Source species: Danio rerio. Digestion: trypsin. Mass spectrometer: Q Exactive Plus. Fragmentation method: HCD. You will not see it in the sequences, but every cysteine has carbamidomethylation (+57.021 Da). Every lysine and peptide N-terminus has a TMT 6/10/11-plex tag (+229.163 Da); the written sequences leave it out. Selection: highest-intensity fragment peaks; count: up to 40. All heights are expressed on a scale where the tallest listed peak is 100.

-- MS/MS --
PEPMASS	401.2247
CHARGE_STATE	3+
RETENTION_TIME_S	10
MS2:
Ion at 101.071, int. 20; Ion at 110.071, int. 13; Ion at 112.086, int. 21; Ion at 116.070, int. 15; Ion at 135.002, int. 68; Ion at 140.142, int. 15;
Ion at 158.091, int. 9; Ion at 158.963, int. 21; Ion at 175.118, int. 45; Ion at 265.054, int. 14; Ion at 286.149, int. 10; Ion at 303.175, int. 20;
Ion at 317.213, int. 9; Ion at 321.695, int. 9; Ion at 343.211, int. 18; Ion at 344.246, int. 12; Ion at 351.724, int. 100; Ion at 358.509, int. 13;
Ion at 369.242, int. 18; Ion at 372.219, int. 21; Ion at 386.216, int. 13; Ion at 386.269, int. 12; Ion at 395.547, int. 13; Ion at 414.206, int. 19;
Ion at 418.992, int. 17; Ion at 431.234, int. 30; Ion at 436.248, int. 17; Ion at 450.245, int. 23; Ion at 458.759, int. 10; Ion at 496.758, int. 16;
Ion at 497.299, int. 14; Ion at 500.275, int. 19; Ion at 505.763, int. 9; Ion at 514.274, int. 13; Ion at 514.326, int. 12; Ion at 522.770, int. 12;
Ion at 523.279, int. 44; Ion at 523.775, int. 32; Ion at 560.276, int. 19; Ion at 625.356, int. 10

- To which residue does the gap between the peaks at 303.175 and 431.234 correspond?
  With a residue mass of 128.059, glutamine (Q) matches the gap of 128.059.

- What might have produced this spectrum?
  RQQEQQR 99%

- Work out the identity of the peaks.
  175.118 is y1; 303.175 is y2; 431.234 is y3; 560.276 is y4; 386.269 is b1; 514.326 is b2; 321.695 is b3++; 386.216 is b4++; 450.245 is b5++; 514.274 is b6++; 158.091 is y1-NH3; 286.149 is y2-NH3; 414.206 is y3-NH3; 497.299 is b2-NH3; 625.356 is b3-NH3; 505.763 is b6-NH3++; 395.547 is precursor-NH3+++; 101.071 is immonium Q; 112.086 is immonium R-NH3